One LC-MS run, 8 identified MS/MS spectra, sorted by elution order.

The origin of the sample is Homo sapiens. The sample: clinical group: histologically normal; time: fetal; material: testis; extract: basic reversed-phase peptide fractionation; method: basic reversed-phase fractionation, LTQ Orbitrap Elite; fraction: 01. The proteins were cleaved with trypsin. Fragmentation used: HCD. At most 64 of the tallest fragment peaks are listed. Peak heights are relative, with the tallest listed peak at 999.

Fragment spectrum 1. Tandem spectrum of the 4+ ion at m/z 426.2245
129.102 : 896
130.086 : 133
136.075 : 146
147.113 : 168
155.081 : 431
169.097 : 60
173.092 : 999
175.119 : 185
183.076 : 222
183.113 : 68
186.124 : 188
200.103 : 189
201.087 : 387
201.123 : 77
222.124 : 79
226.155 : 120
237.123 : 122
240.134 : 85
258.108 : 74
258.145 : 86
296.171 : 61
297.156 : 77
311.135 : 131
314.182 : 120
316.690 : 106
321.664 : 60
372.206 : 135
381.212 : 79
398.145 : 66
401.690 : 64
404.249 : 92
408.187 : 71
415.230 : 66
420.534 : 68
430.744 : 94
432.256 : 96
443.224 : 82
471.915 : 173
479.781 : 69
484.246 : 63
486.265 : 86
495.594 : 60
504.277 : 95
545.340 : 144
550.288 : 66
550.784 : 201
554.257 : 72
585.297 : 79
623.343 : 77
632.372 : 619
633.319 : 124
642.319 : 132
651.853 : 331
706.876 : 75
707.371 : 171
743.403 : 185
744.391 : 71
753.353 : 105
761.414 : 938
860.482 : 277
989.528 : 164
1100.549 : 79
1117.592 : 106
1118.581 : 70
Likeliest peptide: AEAQGKQEVESLREK
How sure: secure, 99%
Runners-up: nothing close
Assignments:
129.102 : 896 y1-H2O
130.086 : 133 y1-NH3
136.075 : 146 unknown
147.113 : 168 y1
155.081 : 431 unknown
169.097 : 60 unknown
173.092 : 999 a2
175.119 : 185 unknown
183.076 : 222 b2-H2O
183.113 : 68 internal-SL-H2O
186.124 : 188 internal-GK
200.103 : 189 internal-AQ
201.087 : 387 b2
201.123 : 77 internal-SL
222.124 : 79 unknown
226.155 : 120 unknown
237.123 : 122 unknown
240.134 : 85 unknown
258.108 : 74 internal-QE
258.145 : 86 y2-H2O
296.171 : 61 unknown
297.156 : 77 unknown
311.135 : 131 unknown
314.182 : 120 internal-QGK
316.690 : 106 y5^2+
321.664 : 60 unknown
372.206 : 135 y6-H2O^2+
381.212 : 79 y6^2+
398.145 : 66 unknown
401.690 : 64 unknown
404.249 : 92 unknown
408.187 : 71 unknown
415.230 : 66 y3-NH3
420.534 : 68 unknown
430.744 : 94 y7^2+
432.256 : 96 y3
443.224 : 82 internal-GKQE
471.915 : 173 unknown
479.781 : 69 unknown
484.246 : 63 unknown
486.265 : 86 y8-H2O^2+
495.594 : 60 unknown
504.277 : 95 unknown
545.340 : 144 y4
550.288 : 66 y9-H2O^2+
550.784 : 201 y9-NH3^2+
554.257 : 72 unknown
585.297 : 79 b6
623.343 : 77 y10^2+
632.372 : 619 y5
633.319 : 124 unknown
642.319 : 132 unknown
651.853 : 331 y11^2+
706.876 : 75 y12-H2O^2+
707.371 : 171 y12-NH3^2+
743.403 : 185 y6-H2O
744.391 : 71 y6-NH3
753.353 : 105 unknown
761.414 : 938 y6
860.482 : 277 y7
989.528 : 164 y8
1100.549 : 79 y9-NH3
1117.592 : 106 y9
1118.581 : 70 unknown

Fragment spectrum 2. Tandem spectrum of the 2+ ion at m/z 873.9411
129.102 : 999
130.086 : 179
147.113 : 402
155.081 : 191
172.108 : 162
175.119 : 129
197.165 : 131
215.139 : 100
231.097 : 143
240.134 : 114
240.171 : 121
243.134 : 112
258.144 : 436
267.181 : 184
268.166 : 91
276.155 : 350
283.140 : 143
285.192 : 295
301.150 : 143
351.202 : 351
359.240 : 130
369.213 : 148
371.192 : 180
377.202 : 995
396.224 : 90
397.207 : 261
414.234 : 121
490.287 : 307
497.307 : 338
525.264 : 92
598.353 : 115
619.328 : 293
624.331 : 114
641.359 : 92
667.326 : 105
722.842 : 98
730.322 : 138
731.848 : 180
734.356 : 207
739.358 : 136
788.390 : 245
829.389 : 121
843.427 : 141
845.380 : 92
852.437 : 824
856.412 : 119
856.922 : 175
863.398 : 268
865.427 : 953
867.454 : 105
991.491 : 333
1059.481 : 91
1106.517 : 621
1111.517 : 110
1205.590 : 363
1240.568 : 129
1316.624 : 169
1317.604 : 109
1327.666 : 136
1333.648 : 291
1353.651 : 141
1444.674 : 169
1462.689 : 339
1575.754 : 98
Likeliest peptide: [+43.0058]-KIEQVDKEDEITEK
How sure: secure, 99%
Runners-up: nothing close
Assignments:
129.102 : 999 y1-H2O
130.086 : 179 y1-NH3
147.113 : 402 y1
155.081 : 191 unknown
172.108 : 162 b1
175.119 : 129 unknown
197.165 : 131 unknown
215.139 : 100 internal-IT
231.097 : 143 internal-TE
240.134 : 114 unknown
240.171 : 121 unknown
243.134 : 112 internal-IE
258.144 : 436 y2-H2O
267.181 : 184 b2-H2O
268.166 : 91 b2-NH3
276.155 : 350 y2
283.140 : 143 unknown
285.192 : 295 b2
301.150 : 143 unknown
351.202 : 351 unknown
359.240 : 130 unknown
369.213 : 148 unknown
371.192 : 180 internal-IEQ
377.202 : 995 y3
396.224 : 90 b3-H2O
397.207 : 261 b3-NH3
414.234 : 121 b3
490.287 : 307 y4
497.307 : 338 unknown
525.264 : 92 b4-NH3
598.353 : 115 unknown
619.328 : 293 y5
624.331 : 114 b5-NH3
641.359 : 92 b5
667.326 : 105 y11^2+
722.842 : 98 y12-H2O^2+
730.322 : 138 unknown
731.848 : 180 y12^2+
734.356 : 207 y6
739.358 : 136 b6-NH3
788.390 : 245 y13^2+
829.389 : 121 unknown
843.427 : 141 unknown
845.380 : 92 y7-H2O
852.437 : 824 unknown
856.412 : 119 unknown
856.922 : 175 unknown
863.398 : 268 y7
865.427 : 953 p-NH3^2+
867.454 : 105 b7-NH3
991.491 : 333 y8
1059.481 : 91 unknown
1106.517 : 621 y9
1111.517 : 110 b9-NH3
1205.590 : 363 y10
1240.568 : 129 b10-NH3
1316.624 : 169 y11-NH3
1317.604 : 109 unknown
1327.666 : 136 unknown
1333.648 : 291 y11
1353.651 : 141 b11-NH3
1444.674 : 169 y12-H2O
1462.689 : 339 y12
1575.754 : 98 unknown

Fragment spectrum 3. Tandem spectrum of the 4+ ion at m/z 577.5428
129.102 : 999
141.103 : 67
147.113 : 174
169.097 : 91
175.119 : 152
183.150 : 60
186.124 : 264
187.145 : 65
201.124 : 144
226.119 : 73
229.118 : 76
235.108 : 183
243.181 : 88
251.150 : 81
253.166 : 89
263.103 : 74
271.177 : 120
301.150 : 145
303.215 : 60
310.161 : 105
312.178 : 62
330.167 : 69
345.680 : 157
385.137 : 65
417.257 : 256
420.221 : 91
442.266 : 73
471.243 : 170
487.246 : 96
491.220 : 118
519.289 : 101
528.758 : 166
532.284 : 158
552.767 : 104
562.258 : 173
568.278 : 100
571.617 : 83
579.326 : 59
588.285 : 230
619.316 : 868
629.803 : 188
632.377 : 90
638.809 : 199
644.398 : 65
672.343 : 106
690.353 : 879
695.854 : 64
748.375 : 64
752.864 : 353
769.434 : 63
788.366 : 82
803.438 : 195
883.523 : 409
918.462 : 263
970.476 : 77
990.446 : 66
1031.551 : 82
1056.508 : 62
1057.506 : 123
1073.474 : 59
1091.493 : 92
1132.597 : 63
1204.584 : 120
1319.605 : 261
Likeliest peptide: GKDFSGRPQMATLDIASN[+0.9840]NRK
How sure: probable, 90%
Runners-up: GKDFSGRPQMATLDIASNN[+0.9840]RK [outside chance, 10%]
Too few site-determining ions to place the modification firmly.
Assignments under the best match:
129.102 : 999 y1-H2O
141.103 : 67 unknown
147.113 : 174 y1
169.097 : 91 b2-NH3
175.119 : 152 unknown
183.150 : 60 unknown
186.124 : 264 b2
187.145 : 65 unknown
201.124 : 144 internal-LD-CO
226.119 : 73 internal-PQ
229.118 : 76 internal-LD
235.108 : 183 internal-FS
243.181 : 88 unknown
251.150 : 81 unknown
253.166 : 89 unknown
263.103 : 74 internal-DF
271.177 : 120 unknown
301.150 : 145 b3
303.215 : 60 y2
310.161 : 105 y5^2+
312.178 : 62 unknown
330.167 : 69 internal-TLD
345.680 : 157 y6^2+
385.137 : 65 unknown
417.257 : 256 y3
420.221 : 91 unknown
442.266 : 73 unknown
471.243 : 170 unknown
487.246 : 96 b9^2+
491.220 : 118 unknown
519.289 : 101 unknown
528.758 : 166 unknown
532.284 : 158 y4
552.767 : 104 b10^2+
562.258 : 173 unknown
568.278 : 100 unknown
571.617 : 83 unknown
579.326 : 59 unknown
588.285 : 230 b11^2+
619.316 : 868 y5
629.803 : 188 b12-H2O^2+
632.377 : 90 unknown
638.809 : 199 b12^2+
644.398 : 65 unknown
672.343 : 106 y6-H2O
690.353 : 879 y6
695.854 : 64 unknown
748.375 : 64 b7
752.864 : 353 b14^2+
769.434 : 63 unknown
788.366 : 82 unknown
803.438 : 195 y7
883.523 : 409 unknown
918.462 : 263 y8
970.476 : 77 unknown
990.446 : 66 unknown
1031.551 : 82 y9
1056.508 : 62 unknown
1057.506 : 123 unknown
1073.474 : 59 unknown
1091.493 : 92 unknown
1132.597 : 63 y10
1204.584 : 120 unknown
1319.605 : 261 unknown

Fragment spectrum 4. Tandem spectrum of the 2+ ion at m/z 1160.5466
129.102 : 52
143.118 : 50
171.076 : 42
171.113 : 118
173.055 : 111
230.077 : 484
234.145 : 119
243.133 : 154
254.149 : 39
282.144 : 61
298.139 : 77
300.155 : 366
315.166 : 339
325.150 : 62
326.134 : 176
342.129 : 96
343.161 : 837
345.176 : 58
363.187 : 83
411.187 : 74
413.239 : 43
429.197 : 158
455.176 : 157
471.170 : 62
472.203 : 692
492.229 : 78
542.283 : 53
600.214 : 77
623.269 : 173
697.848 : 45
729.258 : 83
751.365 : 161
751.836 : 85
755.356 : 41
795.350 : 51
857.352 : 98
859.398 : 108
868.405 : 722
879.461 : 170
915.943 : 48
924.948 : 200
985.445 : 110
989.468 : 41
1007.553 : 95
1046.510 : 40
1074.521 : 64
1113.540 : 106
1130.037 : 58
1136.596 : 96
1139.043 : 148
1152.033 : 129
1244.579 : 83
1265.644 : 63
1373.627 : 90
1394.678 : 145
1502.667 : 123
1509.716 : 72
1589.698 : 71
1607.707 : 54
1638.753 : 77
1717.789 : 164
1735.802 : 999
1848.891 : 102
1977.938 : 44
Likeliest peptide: [+43.0058]-EGLELPEDEEEKKKMEESK
How sure: secure, 99%
Runners-up: nothing close
Assignments:
129.102 : 52 y1-H2O
143.118 : 50 internal-GL-CO
171.076 : 42 unknown
171.113 : 118 internal-GL
173.055 : 111 b1
230.077 : 484 b2
234.145 : 119 y2
243.133 : 154 internal-LE
254.149 : 39 unknown
282.144 : 61 internal-GLE-H2O
298.139 : 77 unknown
300.155 : 366 internal-GLE
315.166 : 339 a3
325.150 : 62 b3-H2O
326.134 : 176 unknown
342.129 : 96 internal-PED
343.161 : 837 b3
345.176 : 58 y3-H2O
363.187 : 83 y3
411.187 : 74 unknown
413.239 : 43 internal-GLEL
429.197 : 158 unknown
455.176 : 157 unknown
471.170 : 62 internal-PEDE
472.203 : 692 b4
492.229 : 78 y4
542.283 : 53 unknown
600.214 : 77 internal-PEDEE
623.269 : 173 y5
697.848 : 45 y11^2+
729.258 : 83 internal-PEDEEE
751.365 : 161 y6
751.836 : 85 unknown
755.356 : 41 y12^2+
795.350 : 51 unknown
857.352 : 98 unknown
859.398 : 108 y14-H2O^2+
868.405 : 722 y14^2+
879.461 : 170 y7
915.943 : 48 y15-H2O^2+
924.948 : 200 y15^2+
985.445 : 110 unknown
989.468 : 41 y16^2+
1007.553 : 95 y8
1046.510 : 40 unknown
1074.521 : 64 y18^2+
1113.540 : 106 unknown
1130.037 : 58 unknown
1136.596 : 96 y9
1139.043 : 148 unknown
1152.033 : 129 p-NH3^2+
1244.579 : 83 unknown
1265.644 : 63 y10
1373.627 : 90 unknown
1394.678 : 145 y11
1502.667 : 123 unknown
1509.716 : 72 y12
1589.698 : 71 unknown
1607.707 : 54 unknown
1638.753 : 77 y13
1717.789 : 164 y14-H2O
1735.802 : 999 y14
1848.891 : 102 y15
1977.938 : 44 y16

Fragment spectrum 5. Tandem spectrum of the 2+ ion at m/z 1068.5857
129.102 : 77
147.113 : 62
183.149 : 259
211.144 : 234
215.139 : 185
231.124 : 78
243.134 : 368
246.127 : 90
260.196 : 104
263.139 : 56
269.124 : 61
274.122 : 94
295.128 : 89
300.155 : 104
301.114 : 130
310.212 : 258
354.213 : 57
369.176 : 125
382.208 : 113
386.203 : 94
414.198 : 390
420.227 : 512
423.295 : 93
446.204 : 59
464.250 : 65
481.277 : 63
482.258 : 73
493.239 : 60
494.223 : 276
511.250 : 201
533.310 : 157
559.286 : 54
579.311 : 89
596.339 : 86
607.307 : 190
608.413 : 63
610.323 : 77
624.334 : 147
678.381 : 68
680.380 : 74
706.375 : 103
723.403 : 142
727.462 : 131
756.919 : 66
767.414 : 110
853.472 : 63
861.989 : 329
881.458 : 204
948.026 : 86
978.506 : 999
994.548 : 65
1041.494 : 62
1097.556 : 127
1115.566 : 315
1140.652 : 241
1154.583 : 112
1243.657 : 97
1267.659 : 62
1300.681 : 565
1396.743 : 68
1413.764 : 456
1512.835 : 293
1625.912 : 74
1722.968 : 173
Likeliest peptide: LEGNPIVLGKHPNSFIC[+57.0215]LK
How sure: secure, 99%
Runners-up: nothing close
Assignments:
129.102 : 77 y1-H2O
147.113 : 62 y1
183.149 : 259 internal-PI-CO
211.144 : 234 internal-PI
215.139 : 185 a2
231.124 : 78 unknown
243.134 : 368 b2
246.127 : 90 internal-IC[+57.0215]-CO
260.196 : 104 y2
263.139 : 56 unknown
269.124 : 61 internal-GNP
274.122 : 94 internal-IC[+57.0215]
295.128 : 89 unknown
300.155 : 104 b3
301.114 : 130 internal-EGN
310.212 : 258 internal-PIV
354.213 : 57 unknown
369.176 : 125 unknown
382.208 : 113 internal-GNPI
386.203 : 94 a4
414.198 : 390 b4
420.227 : 512 y3
423.295 : 93 internal-PIVL
446.204 : 59 internal-PNSF
464.250 : 65 unknown
481.277 : 63 unknown
482.258 : 73 unknown
493.239 : 60 b5-H2O
494.223 : 276 b5-NH3
511.250 : 201 b5
533.310 : 157 y4
559.286 : 54 internal-PNSFI
579.311 : 89 unknown
596.339 : 86 a6
607.307 : 190 b6-NH3
608.413 : 63 internal-PIVLGK
610.323 : 77 unknown
624.334 : 147 b6
678.381 : 68 unknown
680.380 : 74 y5
706.375 : 103 b7-NH3
723.403 : 142 b7
727.462 : 131 unknown
756.919 : 66 y13^2+
767.414 : 110 y6
853.472 : 63 y15-NH3^2+
861.989 : 329 y15^2+
881.458 : 204 y7
948.026 : 86 unknown
978.506 : 999 y8
994.548 : 65 unknown
1041.494 : 62 unknown
1097.556 : 127 y9-H2O
1115.566 : 315 y9
1140.652 : 241 b11-H2O
1154.583 : 112 unknown
1243.657 : 97 y10
1267.659 : 62 unknown
1300.681 : 565 y11
1396.743 : 68 y12-NH3
1413.764 : 456 y12
1512.835 : 293 y13
1625.912 : 74 y14
1722.968 : 173 y15

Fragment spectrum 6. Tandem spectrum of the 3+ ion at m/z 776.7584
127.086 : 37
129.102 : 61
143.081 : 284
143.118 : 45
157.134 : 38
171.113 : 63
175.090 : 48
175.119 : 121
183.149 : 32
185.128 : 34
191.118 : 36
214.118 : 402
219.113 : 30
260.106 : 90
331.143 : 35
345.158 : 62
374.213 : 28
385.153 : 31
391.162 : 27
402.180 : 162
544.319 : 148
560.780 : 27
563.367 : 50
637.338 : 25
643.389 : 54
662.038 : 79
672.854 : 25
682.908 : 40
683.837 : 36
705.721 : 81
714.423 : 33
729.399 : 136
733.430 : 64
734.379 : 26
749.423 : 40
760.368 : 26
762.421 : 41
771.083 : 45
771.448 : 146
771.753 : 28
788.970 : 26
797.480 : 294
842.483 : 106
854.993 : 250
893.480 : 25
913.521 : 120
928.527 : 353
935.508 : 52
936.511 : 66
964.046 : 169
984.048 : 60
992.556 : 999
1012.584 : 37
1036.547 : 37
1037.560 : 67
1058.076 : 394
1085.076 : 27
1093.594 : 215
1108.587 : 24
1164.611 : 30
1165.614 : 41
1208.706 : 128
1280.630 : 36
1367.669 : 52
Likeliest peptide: [+43.0058]-VAMGAFDKTRPVVAAGAVGLAQR
How sure: secure, 99%
Runners-up: nothing close
Assignments:
127.086 : 37 unknown
129.102 : 61 unknown
143.081 : 284 b1
143.118 : 45 internal-VA-CO
157.134 : 38 internal-LA-CO
171.113 : 63 internal-VA
175.090 : 48 unknown
175.119 : 121 y1
183.149 : 32 unknown
185.128 : 34 internal-LA
191.118 : 36 internal-AF-CO
214.118 : 402 b2
219.113 : 30 internal-AF
260.106 : 90 internal-AMG
331.143 : 35 internal-AMGA
345.158 : 62 b3
374.213 : 28 y3
385.153 : 31 unknown
391.162 : 27 internal-GAFD
402.180 : 162 b4
544.319 : 148 y5
560.780 : 27 b10^2+
563.367 : 50 unknown
637.338 : 25 unknown
643.389 : 54 y6
662.038 : 79 y20^3+
672.854 : 25 unknown
682.908 : 40 y14^2+
683.837 : 36 unknown
705.721 : 81 y21^3+
714.423 : 33 y7
729.399 : 136 y22^3+
733.430 : 64 y15^2+
734.379 : 26 unknown
749.423 : 40 unknown
760.368 : 26 unknown
762.421 : 41 unknown
771.083 : 45 p-NH3^3+
771.448 : 146 y8
771.753 : 28 unknown
788.970 : 26 y16-NH3^2+
797.480 : 294 y16^2+
842.483 : 106 y9
854.993 : 250 y17^2+
893.480 : 25 unknown
913.521 : 120 y10
928.527 : 353 y18^2+
935.508 : 52 unknown
936.511 : 66 unknown
964.046 : 169 y19^2+
984.048 : 60 y20-NH3^2+
992.556 : 999 y20^2+
1012.584 : 37 y11
1036.547 : 37 unknown
1037.560 : 67 unknown
1058.076 : 394 y21^2+
1085.076 : 27 y22-NH3^2+
1093.594 : 215 y22^2+
1108.587 : 24 unknown
1164.611 : 30 unknown
1165.614 : 41 unknown
1208.706 : 128 y13
1280.630 : 36 unknown
1367.669 : 52 unknown

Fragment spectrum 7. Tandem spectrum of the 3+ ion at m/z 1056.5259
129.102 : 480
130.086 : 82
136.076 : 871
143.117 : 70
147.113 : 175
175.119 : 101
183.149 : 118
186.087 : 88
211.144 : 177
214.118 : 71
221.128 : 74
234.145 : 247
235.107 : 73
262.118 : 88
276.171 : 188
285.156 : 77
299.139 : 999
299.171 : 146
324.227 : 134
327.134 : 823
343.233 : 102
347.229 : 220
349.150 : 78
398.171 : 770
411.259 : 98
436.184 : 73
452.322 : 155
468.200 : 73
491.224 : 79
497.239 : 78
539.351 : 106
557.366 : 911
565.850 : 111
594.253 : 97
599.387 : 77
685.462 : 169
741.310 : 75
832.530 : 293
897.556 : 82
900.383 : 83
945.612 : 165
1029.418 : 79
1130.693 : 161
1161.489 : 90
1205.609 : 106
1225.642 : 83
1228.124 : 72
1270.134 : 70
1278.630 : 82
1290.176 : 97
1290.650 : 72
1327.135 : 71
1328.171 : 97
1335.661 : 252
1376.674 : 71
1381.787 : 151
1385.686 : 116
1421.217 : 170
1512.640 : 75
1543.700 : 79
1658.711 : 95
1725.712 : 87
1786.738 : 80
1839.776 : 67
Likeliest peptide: YYAVNFPMRDGIDDESYGQIFKPIISK isolated at M+1
How sure: probable, 85%
Runners-up: none of these [outside chance, 15%]
Assignments:
129.102 : 480 y1-H2O
130.086 : 82 y1-NH3
136.076 : 871 Y immonium
143.117 : 70 unknown
147.113 : 175 y1
175.119 : 101 unknown
183.149 : 118 internal-PI-CO
186.087 : 88 internal-GQ
211.144 : 177 internal-PI
214.118 : 71 internal-VN
221.128 : 74 unknown
234.145 : 247 y2
235.107 : 73 internal-YA
262.118 : 88 internal-NF
276.171 : 188 internal-FK
285.156 : 77 internal-AVN
299.139 : 999 a2
299.171 : 146 internal-GQI
324.227 : 134 internal-PII
327.134 : 823 b2
343.233 : 102 y6^2+
347.229 : 220 y3
349.150 : 78 internal-YGQ
398.171 : 770 b3
411.259 : 98 internal-PIIS
436.184 : 73 internal-SYGQ
452.322 : 155 internal-KPII
468.200 : 73 unknown
491.224 : 79 unknown
497.239 : 78 b4
539.351 : 106 y5-H2O
557.366 : 911 y5
565.850 : 111 y10^2+
594.253 : 97 b5-NH3
599.387 : 77 unknown
685.462 : 169 y6
741.310 : 75 unknown
832.530 : 293 y7
897.556 : 82 unknown
900.383 : 83 unknown
945.612 : 165 y8
1029.418 : 79 unknown
1130.693 : 161 y10
1161.489 : 90 unknown
1205.609 : 106 unknown
1225.642 : 83 unknown
1228.124 : 72 unknown
1270.134 : 70 y22-NH3^2+
1278.630 : 82 unknown
1290.176 : 97 unknown
1290.650 : 72 unknown
1327.135 : 71 unknown
1328.171 : 97 unknown
1335.661 : 252 y23^2+
1376.674 : 71 y24-NH3^2+
1381.787 : 151 unknown
1385.686 : 116 unknown
1421.217 : 170 unknown
1512.640 : 75 unknown
1543.700 : 79 unknown
1658.711 : 95 unknown
1725.712 : 87 unknown
1786.738 : 80 unknown
1839.776 : 67 unknown

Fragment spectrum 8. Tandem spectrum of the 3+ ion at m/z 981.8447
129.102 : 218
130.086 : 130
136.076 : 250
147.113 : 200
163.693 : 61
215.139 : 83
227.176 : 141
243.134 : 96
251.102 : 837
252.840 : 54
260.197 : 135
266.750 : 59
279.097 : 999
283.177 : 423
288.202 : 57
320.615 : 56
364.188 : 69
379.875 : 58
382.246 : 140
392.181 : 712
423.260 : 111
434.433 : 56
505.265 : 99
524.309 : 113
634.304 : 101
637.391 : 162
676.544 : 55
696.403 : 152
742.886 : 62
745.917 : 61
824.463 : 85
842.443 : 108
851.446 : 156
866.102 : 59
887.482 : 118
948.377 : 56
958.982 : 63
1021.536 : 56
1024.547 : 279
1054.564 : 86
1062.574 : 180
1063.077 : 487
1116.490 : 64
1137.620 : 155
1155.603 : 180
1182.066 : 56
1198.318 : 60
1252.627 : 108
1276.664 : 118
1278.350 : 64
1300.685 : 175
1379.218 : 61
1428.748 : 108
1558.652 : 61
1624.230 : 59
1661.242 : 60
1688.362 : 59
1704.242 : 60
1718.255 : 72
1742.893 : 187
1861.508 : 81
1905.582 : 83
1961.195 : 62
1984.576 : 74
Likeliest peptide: DYILEGEPGKVSNLQYLHSYLTYIK
How sure: secure, 99%
Runners-up: nothing close
Assignments:
129.102 : 218 y1-H2O
130.086 : 130 y1-NH3
136.076 : 250 Y immonium
147.113 : 200 y1
163.693 : 61 unknown
215.139 : 83 internal-LT
227.176 : 141 internal-IL
243.134 : 96 internal-LE
251.102 : 837 a2
252.840 : 54 unknown
260.197 : 135 y2
266.750 : 59 unknown
279.097 : 999 b2
283.177 : 423 internal-PGK
288.202 : 57 unknown
320.615 : 56 unknown
364.188 : 69 a3
379.875 : 58 unknown
382.246 : 140 internal-PGKV
392.181 : 712 b3
423.260 : 111 y3
434.433 : 56 unknown
505.265 : 99 b4
524.309 : 113 y4
634.304 : 101 b5
637.391 : 162 y5
676.544 : 55 unknown
696.403 : 152 unknown
742.886 : 62 unknown
745.917 : 61 unknown
824.463 : 85 unknown
842.443 : 108 unknown
851.446 : 156 y22^3+
866.102 : 59 unknown
887.482 : 118 y7
948.377 : 56 unknown
958.982 : 63 unknown
1021.536 : 56 unknown
1024.547 : 279 y8
1054.564 : 86 unknown
1062.574 : 180 y18^2+
1063.077 : 487 unknown
1116.490 : 64 unknown
1137.620 : 155 y9
1155.603 : 180 y20^2+
1182.066 : 56 unknown
1198.318 : 60 unknown
1252.627 : 108 b22-NH3^2+
1276.664 : 118 y22^2+
1278.350 : 64 unknown
1300.685 : 175 y10
1379.218 : 61 unknown
1428.748 : 108 y11
1558.652 : 61 unknown
1624.230 : 59 unknown
1661.242 : 60 unknown
1688.362 : 59 unknown
1704.242 : 60 unknown
1718.255 : 72 unknown
1742.893 : 187 y14
1861.508 : 81 unknown
1905.582 : 83 unknown
1961.195 : 62 unknown
1984.576 : 74 unknown